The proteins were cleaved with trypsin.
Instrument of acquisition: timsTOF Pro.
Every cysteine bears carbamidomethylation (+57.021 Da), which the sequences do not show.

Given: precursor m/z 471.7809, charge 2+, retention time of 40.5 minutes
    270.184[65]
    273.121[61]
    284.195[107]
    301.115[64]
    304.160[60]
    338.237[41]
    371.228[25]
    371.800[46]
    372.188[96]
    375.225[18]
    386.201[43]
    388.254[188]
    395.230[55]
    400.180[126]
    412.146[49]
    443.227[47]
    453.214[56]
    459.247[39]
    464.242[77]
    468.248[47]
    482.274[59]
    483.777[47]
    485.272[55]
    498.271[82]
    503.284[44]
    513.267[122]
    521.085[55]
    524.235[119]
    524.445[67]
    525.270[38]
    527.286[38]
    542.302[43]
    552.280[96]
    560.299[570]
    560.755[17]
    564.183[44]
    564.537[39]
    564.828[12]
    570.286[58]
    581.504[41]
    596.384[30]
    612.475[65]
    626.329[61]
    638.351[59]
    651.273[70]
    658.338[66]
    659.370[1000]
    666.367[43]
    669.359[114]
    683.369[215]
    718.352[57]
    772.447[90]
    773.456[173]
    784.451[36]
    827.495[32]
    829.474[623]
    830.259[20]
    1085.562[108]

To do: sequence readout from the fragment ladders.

With m/z 471.7809 and charge 2+, the precursor has a neutral mass of 941.547 Da.

y ladder (C-terminus first), start = water + proton (19.018):
y? 388.254: +369.236 = a gap, not read here
y? 503.284: +115.030 = D
y? 560.299: +57.015 = G
y? 659.370: +99.071 = V
y? 772.447: +113.077 = L/I
y? 829.474: +57.027 = G
Gap from the last y ion to MH+: 113.08 = L/I

For the b series, read from the N-terminus and start from a proton (1.007):
b? 284.195: +283.188 = a gap, not read here
b? 683.369: +399.174 = a gap, not read here
What remains between the final b ion and the whole peptide (MH+, less water)? 241.17 = a gap that fits K + L/I (order open)

Given the precursor mass, the b ion at 683.369 and the y ion at 388.254 break bonds that are 128.06 apart: Q

Partial sequence: LGLVGDQ{241.17}. L stands for leucine or isoleucine, which have the same mass.

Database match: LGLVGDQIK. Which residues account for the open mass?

The gap of 241.17 is IK, calculated 241.179.
Whole peptide: calculated 941.555 Da, measured 941.547.

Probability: 99%
Peak assignments: y6 (659.37), y8 (829.47), y5 (560.30), b7 (683.37), y3 (388.25), internal VGDQ (400.18), b3 (284.20), y7 (772.45), internal GDQ (301.12), y4-H2O (485.27), y4 (503.28), y3-NH3 (371.23)